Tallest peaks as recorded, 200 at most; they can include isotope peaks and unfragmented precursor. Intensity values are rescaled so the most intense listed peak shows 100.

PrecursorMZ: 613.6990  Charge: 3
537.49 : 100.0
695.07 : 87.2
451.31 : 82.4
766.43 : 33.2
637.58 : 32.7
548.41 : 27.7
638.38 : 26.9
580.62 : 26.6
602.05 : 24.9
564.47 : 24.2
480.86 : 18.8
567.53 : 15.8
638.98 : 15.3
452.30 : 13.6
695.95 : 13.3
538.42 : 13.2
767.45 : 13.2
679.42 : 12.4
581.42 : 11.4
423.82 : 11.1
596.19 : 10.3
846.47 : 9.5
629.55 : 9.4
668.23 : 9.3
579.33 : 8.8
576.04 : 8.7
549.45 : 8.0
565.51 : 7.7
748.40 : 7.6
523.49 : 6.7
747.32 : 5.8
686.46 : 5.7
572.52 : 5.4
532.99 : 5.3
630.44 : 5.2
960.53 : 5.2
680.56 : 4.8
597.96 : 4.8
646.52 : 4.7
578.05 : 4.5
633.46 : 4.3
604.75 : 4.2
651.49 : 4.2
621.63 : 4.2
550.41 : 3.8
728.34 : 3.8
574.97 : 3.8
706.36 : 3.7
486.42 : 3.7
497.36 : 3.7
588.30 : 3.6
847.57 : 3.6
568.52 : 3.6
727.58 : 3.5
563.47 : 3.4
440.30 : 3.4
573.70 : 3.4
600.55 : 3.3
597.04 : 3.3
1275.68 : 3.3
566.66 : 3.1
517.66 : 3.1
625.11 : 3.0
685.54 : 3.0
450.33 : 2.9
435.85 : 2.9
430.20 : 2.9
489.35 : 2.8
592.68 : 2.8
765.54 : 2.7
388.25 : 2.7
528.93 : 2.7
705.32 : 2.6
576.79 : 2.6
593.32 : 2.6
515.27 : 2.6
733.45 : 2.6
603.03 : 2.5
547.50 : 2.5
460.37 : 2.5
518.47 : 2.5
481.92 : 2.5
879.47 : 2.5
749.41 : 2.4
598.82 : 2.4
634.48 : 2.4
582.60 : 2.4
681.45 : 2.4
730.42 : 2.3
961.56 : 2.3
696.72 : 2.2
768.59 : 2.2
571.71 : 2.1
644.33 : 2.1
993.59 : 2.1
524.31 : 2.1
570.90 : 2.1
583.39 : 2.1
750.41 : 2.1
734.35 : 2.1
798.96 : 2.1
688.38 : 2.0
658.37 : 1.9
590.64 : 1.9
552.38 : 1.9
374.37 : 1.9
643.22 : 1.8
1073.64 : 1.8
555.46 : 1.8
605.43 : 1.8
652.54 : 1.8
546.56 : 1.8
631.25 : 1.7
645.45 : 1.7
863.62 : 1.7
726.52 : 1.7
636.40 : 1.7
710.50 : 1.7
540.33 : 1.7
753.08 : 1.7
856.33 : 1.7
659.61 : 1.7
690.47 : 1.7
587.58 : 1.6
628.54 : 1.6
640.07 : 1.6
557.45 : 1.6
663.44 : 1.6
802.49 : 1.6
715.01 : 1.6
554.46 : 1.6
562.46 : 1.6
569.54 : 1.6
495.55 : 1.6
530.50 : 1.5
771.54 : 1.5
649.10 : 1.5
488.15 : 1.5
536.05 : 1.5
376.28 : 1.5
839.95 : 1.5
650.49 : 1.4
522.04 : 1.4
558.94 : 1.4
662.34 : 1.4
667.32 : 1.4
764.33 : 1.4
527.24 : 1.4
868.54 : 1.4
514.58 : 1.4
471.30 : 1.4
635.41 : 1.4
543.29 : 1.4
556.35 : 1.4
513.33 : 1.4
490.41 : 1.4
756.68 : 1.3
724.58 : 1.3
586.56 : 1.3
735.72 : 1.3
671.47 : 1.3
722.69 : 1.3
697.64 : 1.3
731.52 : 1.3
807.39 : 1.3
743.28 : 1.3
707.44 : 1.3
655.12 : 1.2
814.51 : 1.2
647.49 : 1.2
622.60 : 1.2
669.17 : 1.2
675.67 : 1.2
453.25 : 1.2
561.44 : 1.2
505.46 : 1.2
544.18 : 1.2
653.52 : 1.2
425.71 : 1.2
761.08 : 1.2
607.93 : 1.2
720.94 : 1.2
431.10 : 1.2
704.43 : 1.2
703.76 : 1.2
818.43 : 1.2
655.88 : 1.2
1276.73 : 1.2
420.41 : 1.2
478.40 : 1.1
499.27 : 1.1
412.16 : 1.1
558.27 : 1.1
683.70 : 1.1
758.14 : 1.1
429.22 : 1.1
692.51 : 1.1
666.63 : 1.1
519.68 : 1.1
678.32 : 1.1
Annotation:
451.31	y1
564.47	y2
679.42	y3
766.43	y4
879.47	y5
993.59	y6
633.46	b4
846.47	b6
423.82	b6^2
960.53	b7
480.86	b7^2
537.49	b8^2
1275.68	b10
695.07	b11^2
748.40	y4-H2O
730.42	b5-NH3
629.55	b10-H2O^2
452.30	y1 iso1
565.51	y2 iso1
680.56	y3 iso1
731.52	b5-NH3 iso1
767.45	y4 iso1
847.57	b6 iso1
961.56	b7 iso1
1276.73	b10 iso1
Assignment: [TMTpro]-ATGVNVNISDLK[TMTpro]
Probability correct: 0.99
Precursor error: -0.4 ppm
From protein: Lysophospholipase D GDPD1 (GDPD1, Q8N9F7)
Residues: 94-105
Protein's organism: Homo sapiens
Precursor neutral mass: 1838.075 Da

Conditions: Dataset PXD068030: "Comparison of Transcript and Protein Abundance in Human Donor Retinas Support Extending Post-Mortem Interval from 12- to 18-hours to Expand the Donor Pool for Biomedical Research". The sample was prepared from Homo sapiens. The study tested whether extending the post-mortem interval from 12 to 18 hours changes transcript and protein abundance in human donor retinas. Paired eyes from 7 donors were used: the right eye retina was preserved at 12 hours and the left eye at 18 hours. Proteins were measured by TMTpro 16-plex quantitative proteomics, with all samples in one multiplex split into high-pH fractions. Conditions of this sample: material: retina (macular punch inferior to fovea); mixed in multiplex: post-mortem interval 12 h and 18 h, 7 donors; fraction: high pH fraction 24% acetonitrile. The enzyme used for digestion was trypsin. The instrument was Orbitrap Eclipse, and the fragmentation method was CID. MS2 resolution: low (0.5 m/z tolerance).